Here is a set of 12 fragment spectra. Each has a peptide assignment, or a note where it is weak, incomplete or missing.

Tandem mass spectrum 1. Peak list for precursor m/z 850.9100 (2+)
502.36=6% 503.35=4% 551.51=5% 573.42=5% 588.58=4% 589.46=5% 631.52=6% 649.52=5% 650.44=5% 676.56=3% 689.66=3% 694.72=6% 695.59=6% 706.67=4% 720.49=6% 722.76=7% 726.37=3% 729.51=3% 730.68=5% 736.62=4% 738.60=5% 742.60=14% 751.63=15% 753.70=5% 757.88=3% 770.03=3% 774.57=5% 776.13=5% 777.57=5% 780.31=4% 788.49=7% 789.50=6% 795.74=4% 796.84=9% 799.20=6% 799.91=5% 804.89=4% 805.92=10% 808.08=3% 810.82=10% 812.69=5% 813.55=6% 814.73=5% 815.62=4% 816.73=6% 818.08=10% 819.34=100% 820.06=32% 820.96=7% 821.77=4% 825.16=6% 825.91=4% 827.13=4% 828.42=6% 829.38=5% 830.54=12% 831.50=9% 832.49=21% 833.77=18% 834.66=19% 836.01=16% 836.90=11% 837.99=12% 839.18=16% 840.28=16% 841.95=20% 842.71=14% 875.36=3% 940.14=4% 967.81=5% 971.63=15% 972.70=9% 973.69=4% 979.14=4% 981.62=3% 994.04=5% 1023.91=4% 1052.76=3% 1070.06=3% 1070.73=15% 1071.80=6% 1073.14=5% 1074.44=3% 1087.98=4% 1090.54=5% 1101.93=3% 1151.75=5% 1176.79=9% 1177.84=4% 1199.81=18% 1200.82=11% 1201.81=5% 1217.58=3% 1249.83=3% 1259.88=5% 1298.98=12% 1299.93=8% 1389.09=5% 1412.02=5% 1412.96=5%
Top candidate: M[Oxidation]AALVEVHNAVEMDR
ID confidence: high, 99%
PTMs: oxidation on M1
What each peak is:
y5 649.52
y6 720.49
y7 834.66
y8 971.63
y9 1070.73
y10 1199.81
y11 1298.98
b7 730.68
b9 981.62
b11 1151.75
p-H2O++ 841.95
y8 isotope 972.70
y9 isotope 1071.80
y10 isotope 1200.82
y11 isotope 1299.93

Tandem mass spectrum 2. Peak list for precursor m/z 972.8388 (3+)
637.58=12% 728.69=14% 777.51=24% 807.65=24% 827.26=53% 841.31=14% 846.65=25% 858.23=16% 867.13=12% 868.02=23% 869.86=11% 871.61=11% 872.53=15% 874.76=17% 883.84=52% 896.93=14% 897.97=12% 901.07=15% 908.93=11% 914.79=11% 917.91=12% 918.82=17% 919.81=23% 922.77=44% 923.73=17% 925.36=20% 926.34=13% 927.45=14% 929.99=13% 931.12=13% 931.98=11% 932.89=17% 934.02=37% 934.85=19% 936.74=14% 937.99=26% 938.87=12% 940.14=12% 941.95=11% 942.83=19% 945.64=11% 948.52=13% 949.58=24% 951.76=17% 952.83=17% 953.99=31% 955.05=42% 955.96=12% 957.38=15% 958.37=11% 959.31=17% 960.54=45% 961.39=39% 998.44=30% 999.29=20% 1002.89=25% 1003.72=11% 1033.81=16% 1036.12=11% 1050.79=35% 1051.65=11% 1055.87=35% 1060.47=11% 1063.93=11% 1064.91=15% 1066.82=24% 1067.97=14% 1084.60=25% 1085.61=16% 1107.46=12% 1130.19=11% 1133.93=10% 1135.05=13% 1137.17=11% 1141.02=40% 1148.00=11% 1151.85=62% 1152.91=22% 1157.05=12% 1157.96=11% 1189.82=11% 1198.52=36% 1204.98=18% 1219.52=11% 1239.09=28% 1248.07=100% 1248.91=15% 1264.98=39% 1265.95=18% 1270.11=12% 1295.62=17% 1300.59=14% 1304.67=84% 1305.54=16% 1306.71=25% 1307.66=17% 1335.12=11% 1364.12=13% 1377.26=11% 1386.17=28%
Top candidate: SGAGIFHLAVIGEDGEVLTQDGLDVIYK
ID confidence: high, 99%
PTMs: none
What each peak is:
y5 637.58
y7 807.65
y8 922.77
y9 1050.79
y10 1151.85
y11 1264.98
b11 1066.82
b17++ 827.26
b18++ 883.84
b19++ 934.02
b20++ 998.44
b21++ 1055.87
b23++ 1141.02
b24++ 1198.52
b25++ 1248.07
b27++ 1386.17
y8 isotope 923.73
y9 isotope 1051.65
y10 isotope 1152.91
y11 isotope 1265.95

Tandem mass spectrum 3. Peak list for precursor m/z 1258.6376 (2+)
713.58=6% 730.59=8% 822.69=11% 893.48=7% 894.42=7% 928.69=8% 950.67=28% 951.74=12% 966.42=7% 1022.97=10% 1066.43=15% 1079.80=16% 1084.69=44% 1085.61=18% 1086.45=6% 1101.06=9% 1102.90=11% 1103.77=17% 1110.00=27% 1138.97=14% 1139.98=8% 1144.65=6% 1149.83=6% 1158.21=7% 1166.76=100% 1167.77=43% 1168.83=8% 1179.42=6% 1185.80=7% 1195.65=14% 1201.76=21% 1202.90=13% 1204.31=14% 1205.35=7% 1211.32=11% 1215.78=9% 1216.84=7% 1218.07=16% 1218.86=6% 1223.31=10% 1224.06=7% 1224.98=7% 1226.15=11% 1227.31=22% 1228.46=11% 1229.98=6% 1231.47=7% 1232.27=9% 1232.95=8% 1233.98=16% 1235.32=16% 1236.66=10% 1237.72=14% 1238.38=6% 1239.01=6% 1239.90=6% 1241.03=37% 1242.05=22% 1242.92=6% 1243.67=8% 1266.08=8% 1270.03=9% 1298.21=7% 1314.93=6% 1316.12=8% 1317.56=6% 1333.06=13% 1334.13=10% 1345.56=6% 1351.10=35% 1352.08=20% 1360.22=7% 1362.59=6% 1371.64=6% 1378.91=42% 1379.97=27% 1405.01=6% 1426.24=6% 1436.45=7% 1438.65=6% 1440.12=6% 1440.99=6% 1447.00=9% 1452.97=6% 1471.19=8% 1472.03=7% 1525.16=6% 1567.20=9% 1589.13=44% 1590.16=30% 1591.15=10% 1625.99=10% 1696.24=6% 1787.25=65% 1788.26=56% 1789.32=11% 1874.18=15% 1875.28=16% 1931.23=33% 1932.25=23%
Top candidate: NAISSLGSPTPILVSEGANTM[Oxidation]DIGR
ID confidence: high, 99%
PTMs: oxidation on M21
Protein's organism: Selaginella moellendorffii
What each peak is:
y7 822.69
y9 950.67
y10 1079.80
y11 1166.76
y13 1378.91
y15 1589.13
y17 1787.25
y18 1874.18
y19 1931.23
y20++ 1022.97
y21++ 1066.43
y22++ 1110.00
y24++ 1201.76
b8 730.59
b10 928.69
b12 1138.97
b14 1351.10
b16 1567.20
b8-NH3 713.58
b13-H2O 1233.98
b14-H2O 1333.06
y9 isotope 951.74
b12 isotope 1139.98
y11 isotope 1167.77
b14-H2O isotope 1334.13
b14 isotope 1352.08
y13 isotope 1379.97
y15 isotope 1590.16
y17 isotope 1788.26
y18 isotope 1875.28
y19 isotope 1932.25

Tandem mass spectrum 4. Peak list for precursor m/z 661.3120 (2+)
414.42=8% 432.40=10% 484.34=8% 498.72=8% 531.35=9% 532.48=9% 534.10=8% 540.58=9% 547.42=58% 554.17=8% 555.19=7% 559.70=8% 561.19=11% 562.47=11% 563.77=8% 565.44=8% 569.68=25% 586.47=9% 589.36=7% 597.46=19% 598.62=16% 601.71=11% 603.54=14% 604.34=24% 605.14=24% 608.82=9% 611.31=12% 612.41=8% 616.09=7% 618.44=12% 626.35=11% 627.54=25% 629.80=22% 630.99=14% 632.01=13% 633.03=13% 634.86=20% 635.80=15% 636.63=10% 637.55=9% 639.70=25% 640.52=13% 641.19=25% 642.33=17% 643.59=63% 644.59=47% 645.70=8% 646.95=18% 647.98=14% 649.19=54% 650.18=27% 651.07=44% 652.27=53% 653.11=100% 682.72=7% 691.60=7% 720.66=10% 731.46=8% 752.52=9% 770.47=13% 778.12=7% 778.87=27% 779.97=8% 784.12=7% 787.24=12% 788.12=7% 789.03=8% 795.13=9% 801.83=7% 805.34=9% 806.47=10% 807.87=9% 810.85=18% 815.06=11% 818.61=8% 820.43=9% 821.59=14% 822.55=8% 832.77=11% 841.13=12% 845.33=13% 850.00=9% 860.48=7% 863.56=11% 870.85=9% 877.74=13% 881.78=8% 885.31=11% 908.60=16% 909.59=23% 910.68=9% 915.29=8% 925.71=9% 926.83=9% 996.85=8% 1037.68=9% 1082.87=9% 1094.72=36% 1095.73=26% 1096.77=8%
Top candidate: NLGESTTDDELK
ID confidence: low, 45%
What each peak is:
y8 908.60
y10 1094.72
b4 414.42
b9-H2O 915.29
p-H2O++ 652.27
p-NH3++ 653.11
y10 isotope 1095.73

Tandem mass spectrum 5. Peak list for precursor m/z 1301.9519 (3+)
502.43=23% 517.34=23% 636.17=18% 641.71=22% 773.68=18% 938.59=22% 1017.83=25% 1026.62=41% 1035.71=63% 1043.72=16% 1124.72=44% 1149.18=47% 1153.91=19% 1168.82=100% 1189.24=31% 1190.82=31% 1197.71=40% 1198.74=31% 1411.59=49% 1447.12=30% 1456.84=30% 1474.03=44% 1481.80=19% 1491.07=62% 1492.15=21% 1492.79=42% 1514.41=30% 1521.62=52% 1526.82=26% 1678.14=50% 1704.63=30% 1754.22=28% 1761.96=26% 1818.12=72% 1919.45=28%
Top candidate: not identified

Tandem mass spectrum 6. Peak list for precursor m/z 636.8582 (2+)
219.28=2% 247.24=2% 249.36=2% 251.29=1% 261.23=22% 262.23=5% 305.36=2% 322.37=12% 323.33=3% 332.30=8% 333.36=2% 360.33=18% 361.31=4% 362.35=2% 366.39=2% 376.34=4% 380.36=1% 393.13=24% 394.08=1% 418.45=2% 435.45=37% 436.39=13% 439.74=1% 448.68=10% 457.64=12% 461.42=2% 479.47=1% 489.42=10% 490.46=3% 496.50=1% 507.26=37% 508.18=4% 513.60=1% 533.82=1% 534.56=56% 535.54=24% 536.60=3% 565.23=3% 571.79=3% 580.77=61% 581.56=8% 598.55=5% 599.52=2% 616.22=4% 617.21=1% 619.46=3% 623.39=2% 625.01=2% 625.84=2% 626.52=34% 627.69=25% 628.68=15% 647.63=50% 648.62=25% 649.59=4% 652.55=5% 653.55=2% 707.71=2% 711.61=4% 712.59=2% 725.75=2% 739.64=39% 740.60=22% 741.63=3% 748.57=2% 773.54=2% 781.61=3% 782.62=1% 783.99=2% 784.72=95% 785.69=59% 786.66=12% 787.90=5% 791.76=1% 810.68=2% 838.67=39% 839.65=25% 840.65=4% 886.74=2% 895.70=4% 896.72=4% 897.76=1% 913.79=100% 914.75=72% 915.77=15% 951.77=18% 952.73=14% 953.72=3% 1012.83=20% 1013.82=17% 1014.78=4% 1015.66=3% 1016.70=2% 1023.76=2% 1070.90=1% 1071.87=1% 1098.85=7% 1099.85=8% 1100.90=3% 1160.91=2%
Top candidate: unassigned

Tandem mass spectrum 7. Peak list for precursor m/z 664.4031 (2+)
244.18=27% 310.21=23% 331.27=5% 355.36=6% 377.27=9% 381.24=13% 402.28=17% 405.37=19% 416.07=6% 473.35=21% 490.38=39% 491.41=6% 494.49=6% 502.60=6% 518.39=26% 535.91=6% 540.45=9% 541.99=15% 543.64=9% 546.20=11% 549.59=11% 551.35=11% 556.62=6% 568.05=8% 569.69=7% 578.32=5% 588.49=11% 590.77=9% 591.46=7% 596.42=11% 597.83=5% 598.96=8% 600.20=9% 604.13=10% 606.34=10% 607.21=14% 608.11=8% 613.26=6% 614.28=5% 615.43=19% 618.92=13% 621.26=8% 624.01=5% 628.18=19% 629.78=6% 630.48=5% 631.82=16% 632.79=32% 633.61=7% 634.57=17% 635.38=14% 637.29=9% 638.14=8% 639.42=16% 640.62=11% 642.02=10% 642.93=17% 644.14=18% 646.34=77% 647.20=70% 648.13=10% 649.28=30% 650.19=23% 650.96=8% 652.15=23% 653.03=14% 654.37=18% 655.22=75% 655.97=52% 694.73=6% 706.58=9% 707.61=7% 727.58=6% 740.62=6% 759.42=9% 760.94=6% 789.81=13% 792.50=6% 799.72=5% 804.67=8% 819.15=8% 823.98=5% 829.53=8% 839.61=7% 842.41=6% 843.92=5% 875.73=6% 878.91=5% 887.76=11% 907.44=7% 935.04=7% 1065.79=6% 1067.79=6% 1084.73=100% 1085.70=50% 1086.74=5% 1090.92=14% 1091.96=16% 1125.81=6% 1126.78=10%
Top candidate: unknown

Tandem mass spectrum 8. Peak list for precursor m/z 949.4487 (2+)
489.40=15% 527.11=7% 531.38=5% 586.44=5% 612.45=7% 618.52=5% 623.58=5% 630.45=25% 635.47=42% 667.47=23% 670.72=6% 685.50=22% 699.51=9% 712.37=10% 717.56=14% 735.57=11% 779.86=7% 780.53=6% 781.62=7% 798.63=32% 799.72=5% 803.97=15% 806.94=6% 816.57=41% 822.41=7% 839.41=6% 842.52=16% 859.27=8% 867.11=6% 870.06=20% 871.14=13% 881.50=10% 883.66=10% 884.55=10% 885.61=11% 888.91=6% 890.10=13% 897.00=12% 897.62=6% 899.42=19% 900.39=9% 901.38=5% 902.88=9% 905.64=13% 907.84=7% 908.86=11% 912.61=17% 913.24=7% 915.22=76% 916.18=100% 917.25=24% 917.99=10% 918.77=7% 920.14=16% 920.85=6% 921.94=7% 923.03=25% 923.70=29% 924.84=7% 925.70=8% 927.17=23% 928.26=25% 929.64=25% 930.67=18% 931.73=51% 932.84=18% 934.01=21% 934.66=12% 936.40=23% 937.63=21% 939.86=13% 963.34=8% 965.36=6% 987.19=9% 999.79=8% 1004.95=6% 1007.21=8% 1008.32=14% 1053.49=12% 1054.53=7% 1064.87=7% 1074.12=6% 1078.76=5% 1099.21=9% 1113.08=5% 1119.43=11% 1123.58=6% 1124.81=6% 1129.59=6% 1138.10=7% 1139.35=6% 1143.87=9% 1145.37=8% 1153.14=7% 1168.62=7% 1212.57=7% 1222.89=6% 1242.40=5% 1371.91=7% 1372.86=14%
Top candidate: no reliable match

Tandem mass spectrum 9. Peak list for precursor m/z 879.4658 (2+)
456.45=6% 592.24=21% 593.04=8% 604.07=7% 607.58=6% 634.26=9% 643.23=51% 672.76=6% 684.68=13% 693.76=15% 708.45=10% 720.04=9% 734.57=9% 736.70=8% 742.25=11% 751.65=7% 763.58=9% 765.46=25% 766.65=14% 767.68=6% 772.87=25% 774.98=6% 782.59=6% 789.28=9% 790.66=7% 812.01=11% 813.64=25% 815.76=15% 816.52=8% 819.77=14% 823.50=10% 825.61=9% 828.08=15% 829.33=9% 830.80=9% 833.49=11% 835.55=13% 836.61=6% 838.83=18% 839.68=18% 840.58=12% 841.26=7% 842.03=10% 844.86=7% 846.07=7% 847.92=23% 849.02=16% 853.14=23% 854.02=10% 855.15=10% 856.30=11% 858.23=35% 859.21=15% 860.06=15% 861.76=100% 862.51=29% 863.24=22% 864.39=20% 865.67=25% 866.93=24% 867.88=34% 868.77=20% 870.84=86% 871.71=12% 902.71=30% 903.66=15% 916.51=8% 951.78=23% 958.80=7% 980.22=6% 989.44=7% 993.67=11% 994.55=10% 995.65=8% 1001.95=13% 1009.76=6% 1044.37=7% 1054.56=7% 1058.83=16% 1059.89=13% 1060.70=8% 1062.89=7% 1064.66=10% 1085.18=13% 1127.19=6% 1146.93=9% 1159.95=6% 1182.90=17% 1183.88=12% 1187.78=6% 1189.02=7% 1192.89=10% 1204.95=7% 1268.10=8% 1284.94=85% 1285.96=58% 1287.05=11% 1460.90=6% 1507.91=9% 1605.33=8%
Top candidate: LTSATPEGVHGTFVVSR
ID confidence: fairly high, 95%
PTMs: none
What each peak is:
y5 607.58
y6 708.45
y7 765.46
y8 902.71
y10 1058.83
y11 1187.78
y12 1284.94
y12++ 643.23
y13++ 693.76
y15++ 772.87
b10 993.67
b5-H2O 456.45
p-H2O++ 870.84
y7 isotope 766.65
y8 isotope 903.66
y10 isotope 1059.89
y12 isotope 1285.96

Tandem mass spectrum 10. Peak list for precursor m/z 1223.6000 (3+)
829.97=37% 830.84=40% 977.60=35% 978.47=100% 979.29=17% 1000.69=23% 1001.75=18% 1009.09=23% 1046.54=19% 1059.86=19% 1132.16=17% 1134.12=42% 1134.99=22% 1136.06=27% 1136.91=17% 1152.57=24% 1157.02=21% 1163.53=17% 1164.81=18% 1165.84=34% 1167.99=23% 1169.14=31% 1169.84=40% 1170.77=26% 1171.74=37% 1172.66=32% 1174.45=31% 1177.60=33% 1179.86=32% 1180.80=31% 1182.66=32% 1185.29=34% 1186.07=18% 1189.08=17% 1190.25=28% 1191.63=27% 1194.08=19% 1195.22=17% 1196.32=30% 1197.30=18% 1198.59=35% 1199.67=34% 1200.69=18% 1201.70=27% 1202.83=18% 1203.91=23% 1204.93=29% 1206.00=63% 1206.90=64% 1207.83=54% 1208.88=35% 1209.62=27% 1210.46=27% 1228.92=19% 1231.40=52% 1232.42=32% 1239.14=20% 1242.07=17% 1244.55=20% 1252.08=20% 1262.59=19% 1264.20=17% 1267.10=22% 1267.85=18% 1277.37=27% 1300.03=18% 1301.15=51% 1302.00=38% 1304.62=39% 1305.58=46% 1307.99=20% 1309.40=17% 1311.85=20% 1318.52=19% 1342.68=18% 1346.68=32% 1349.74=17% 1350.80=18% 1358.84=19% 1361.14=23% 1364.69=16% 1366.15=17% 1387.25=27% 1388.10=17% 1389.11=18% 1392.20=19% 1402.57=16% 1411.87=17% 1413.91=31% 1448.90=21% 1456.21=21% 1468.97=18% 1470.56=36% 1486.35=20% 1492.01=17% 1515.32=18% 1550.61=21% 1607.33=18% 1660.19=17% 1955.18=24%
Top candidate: not identified

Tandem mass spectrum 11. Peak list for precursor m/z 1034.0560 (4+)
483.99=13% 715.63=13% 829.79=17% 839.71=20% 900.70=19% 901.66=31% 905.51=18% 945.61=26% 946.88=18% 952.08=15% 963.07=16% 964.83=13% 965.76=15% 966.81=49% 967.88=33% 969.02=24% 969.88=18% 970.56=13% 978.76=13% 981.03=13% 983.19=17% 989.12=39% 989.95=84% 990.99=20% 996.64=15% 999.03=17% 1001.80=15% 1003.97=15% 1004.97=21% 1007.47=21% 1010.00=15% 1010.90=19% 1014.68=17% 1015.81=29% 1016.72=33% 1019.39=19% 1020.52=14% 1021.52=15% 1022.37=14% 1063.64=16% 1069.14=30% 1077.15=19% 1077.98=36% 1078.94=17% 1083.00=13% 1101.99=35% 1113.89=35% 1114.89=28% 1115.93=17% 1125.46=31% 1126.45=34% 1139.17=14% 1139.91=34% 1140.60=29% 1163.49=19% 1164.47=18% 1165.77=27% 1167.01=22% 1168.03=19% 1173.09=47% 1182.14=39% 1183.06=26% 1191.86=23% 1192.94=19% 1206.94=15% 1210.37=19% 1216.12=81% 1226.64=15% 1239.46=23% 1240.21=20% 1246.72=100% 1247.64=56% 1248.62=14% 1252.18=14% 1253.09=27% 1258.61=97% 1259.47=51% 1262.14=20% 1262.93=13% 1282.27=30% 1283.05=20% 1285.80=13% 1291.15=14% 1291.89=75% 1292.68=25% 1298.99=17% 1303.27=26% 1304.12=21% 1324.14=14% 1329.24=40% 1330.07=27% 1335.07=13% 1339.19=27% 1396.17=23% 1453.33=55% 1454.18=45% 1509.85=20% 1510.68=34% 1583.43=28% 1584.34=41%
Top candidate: GLMVEANAVSALIHHDQHLGDSLDVEESSLAVLVLLPLK
ID confidence: very low, 25%
Next best: GTTVRPSFETVALPEEGVIVLPPSEQGNLLLSQSEPTIK [very low, 20%]
The fragments do not clearly separate these candidates.
What each peak is (best match):
y9 965.76
y11 1165.77
y14 1510.68
b32+++ 1113.89
b19++ or b29+++ 1019.39

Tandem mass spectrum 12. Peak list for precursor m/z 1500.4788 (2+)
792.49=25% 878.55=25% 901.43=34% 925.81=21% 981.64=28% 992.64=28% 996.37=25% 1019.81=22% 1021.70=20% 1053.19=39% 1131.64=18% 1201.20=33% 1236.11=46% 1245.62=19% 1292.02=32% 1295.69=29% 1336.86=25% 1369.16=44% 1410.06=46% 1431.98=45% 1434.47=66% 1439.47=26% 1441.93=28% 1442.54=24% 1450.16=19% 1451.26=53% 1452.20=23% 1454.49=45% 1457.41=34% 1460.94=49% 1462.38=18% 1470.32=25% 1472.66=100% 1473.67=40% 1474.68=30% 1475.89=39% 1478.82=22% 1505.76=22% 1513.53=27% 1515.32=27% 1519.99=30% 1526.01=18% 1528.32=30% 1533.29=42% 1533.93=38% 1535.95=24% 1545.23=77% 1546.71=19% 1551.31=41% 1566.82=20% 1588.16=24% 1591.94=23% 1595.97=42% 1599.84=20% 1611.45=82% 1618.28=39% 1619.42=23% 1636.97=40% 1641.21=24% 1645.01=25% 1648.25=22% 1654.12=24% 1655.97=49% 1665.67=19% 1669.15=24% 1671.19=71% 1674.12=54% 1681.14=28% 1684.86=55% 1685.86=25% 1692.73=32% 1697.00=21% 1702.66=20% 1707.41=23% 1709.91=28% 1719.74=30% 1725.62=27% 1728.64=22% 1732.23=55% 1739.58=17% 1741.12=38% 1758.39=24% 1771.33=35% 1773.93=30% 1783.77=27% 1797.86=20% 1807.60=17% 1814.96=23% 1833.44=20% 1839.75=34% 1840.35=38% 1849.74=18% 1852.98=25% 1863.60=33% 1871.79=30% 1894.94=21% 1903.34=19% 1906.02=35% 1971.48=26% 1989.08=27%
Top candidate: not identified

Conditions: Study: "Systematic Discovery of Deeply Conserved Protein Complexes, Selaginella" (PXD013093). Source species: Selaginella moellendorffii. Protease used: trypsin. The measurements were made on Orbitrap Fusion Lumos. Fragment masses are of low resolution, good to about 0.5 m/z.